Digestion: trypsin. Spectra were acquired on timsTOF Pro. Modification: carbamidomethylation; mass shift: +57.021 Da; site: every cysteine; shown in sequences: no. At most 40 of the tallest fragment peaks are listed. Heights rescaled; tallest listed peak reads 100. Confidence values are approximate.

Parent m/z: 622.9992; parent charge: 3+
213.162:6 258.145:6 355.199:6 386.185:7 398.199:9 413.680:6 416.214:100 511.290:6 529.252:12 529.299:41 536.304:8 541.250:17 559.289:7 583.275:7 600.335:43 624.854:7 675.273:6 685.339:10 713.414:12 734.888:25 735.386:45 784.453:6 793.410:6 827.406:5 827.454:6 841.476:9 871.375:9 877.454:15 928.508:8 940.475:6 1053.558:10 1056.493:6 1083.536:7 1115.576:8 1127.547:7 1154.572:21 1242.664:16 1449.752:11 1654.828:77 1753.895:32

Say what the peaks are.
- 416.214: y4
- 529.299: y5 +L
- 600.335: y6 +A
- 713.414: y7 +L
- 784.453: y8 +A
- 841.476: y9 +G
- 928.508: y10 +S
- 1242.664: y13 +KGE
- 734.888: y15²⁺ +PE
- 1654.828: y17 +AD
- 1753.895: y18 +V
- 877.454: y18²⁺
- 213.162: b2 +LV
- 1083.536: b11
- 1154.572: b12 +A
- 398.199: y4-H2O
- 511.290: y5-H2O
- 793.410: b8-NH3
- 258.145: internal EK
- 355.199: internal PEK

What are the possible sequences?
1) LVADPEKGESGALALPDGK | confident

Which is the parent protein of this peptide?
Non-motile and phage-resistance protein (pleC, P37894), residues 189 to 207.

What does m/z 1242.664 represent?
m/z 1242.664 is assigned as y13, that is, the last 13 residues (KGESGALALPDGK), charge 1+.

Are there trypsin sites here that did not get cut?
1; cleavage was missed after K7.